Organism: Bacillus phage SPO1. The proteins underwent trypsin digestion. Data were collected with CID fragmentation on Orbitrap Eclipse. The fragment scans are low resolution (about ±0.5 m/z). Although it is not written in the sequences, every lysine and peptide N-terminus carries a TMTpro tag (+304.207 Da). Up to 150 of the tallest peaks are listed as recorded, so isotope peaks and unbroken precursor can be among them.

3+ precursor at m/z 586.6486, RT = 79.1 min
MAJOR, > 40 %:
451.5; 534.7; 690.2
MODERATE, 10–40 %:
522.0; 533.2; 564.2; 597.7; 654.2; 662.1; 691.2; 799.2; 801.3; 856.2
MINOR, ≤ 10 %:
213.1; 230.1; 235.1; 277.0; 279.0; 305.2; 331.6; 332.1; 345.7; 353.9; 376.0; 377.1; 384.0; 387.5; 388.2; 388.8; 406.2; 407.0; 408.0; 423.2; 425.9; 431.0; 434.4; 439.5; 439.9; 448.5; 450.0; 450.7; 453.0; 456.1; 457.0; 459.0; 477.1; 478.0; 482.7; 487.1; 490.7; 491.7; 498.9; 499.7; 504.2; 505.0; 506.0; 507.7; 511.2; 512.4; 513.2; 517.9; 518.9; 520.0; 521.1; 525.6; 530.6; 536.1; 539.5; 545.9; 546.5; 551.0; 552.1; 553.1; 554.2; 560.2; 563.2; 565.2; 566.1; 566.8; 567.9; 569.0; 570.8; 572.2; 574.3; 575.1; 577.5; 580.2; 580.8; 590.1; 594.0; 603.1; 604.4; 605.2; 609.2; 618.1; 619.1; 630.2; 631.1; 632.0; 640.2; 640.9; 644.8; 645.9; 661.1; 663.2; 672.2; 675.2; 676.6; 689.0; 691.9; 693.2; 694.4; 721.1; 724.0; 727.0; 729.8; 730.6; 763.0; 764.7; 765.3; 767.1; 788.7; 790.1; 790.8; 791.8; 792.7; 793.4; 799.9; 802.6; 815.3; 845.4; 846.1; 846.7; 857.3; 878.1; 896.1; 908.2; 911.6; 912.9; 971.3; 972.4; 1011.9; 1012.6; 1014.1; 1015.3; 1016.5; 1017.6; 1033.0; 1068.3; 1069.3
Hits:
1. TFHPDM[+31.9898]EIK	0.90
Molecular formula: C66[13C]14H126N14[15N]4O23S
Monoisotopic mass: 1756.9315 Da
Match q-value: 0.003
Precursor neutral mass: 1756.924 Da
Peak identities: 534.7 y6²⁺, 690.2 b3, 451.5 b5²⁺ or y8³⁺, 654.2 b8²⁺, 597.7 b7²⁺, 564.2 y2, 691.2 b3 iso1, 662.1 a3, 533.2 b6²⁺, 856.2 y4, 553.1 b2, 693.2 y3, 565.2 y2 iso1, 1068.3 y6, 525.6 y6-H2O²⁺, 857.3 y4 iso1, 971.3 y5, 406.2 b1, 554.2 b2 iso1, 972.4 y5 iso1, 1069.3 y6 iso1, 407.0 b1 iso1, 694.4 y3 iso1